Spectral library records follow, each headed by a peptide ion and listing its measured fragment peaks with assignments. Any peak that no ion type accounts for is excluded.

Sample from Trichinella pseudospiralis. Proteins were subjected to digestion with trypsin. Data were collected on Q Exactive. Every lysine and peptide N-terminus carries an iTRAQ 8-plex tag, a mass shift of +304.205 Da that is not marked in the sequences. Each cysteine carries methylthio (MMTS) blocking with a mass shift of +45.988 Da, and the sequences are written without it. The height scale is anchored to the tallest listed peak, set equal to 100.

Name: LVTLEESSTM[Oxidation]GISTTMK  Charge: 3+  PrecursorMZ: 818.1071
1. 102.055 26 "E immonium"
2. 104.053 15 "M immonium"
3. 143.118 6 "internal GI-CO"
4. 171.113 4 "internal GI"
5. 177.069 8 "internal M[Oxidation]G-CO"
6. 187.144 4 "internal TL-CO"
7. 201.123 4 "internal VT"
8. 205.064 20 "internal M[Oxidation]G"
9. 215.139 9 "internal TL"
10. 241.082 4 "internal EE-H2O"
11. 243.134 10 "internal LE"
12. 249.090 8 "internal TM[Oxidation]"
13. 259.093 15 "internal EE"
14. 306.112 10 "internal TM[Oxidation]G"
15. 372.176 4 "internal LEE"
16. 390.298 13 "a1"
17. 418.292 100 "b1"
18. 451.313 79 "y1"
19. 489.367 4 "a2"
20. 517.360 80 "b2"
21. 582.354 39 "y2"
22. 600.395 21 "b3-H2O"
23. 618.407 43 "b3"
24. 683.400 32 "y3"
25. 713.475 16 "b4-H2O"
26. 731.492 44 "b4"
27. 784.450 21 "y4"
28. 832.541 4 "a5"
29. 853.471 4 "y5-H2O"
30. 860.533 64 "b5"
31. 871.480 67 "y5"
32. 989.577 49 "b6"
33. 1041.589 15 "y7"
34. 1058.594 13 "b7-H2O"
35. 1124.624 4 "y8-CH4SO"
36. 1145.637 18 "b8-H2O"
37. 1163.646 7 "b8"
38. 1246.679 21 "b9-H2O"
Certainty: 99%

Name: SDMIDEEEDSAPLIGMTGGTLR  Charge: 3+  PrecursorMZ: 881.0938
1. 102.055 34 "E immonium"
2. 104.053 3 "M immonium"
3. 112.087 2 "R-NH3 immonium"
4. 141.102 3 "internal AP-CO"
5. 169.096 2 "internal AP"
6. 175.118 26 "y1"
7. 183.148 58 "internal PL-CO"
8. 211.143 47 "internal PL"
9. 217.081 3 "internal DE-CO"
10. 227.065 10 "internal DE-H2O"
11. 229.117 3 "internal ID"
12. 241.081 14 "internal EE-H2O"
13. 245.076 23 "internal DE"
14. 259.091 17 "internal EE"
15. 271.175 3 "y2-NH3"
16. 288.203 3 "y2"
17. 305.211 7 "whole tag"
18. 324.226 3 "internal PLI"
19. 356.107 10 "internal DEE-H2O"
20. 374.119 14 "internal DEE"
21. 381.247 6 "internal PLIG"
22. 392.242 13 "b1"
23. 446.271 3 "y4"
24. 489.251 2 "b2-H2O"
25. 503.160 2 "internal DEEE"
26. 503.290 16 "y5"
27. 507.270 48 "b2"
28. 558.307 3 "y11++"
29. 604.339 13 "y6"
30. 610.314 3 "a3"
31. 638.307 48 "b3"
32. 723.397 8 "a4"
33. 735.380 15 "y7"
34. 751.392 58 "b4"
35. 792.399 95 "y8"
36. 866.420 44 "b5"
37. 905.483 41 "y9"
38. 995.460 32 "b6"
39. 1018.560 10 "y10"
40. 1098.590 3 "y11-NH3"
41. 1106.487 3 "b7-H2O"
42. 1115.617 100 "y11"
43. 1124.512 29 "b7"
44. 1125.493 12 "y21++"
45. 1186.653 6 "y12"
46. 1253.542 8 "b8"
47. 1368.555 10 "b9"
48. 1437.587 10 "b10-H2O"
49. 1455.589 7 "b10"
50. 1508.644 3 "b11-H2O"
51. 1526.625 10 "b11"
Certainty: 99%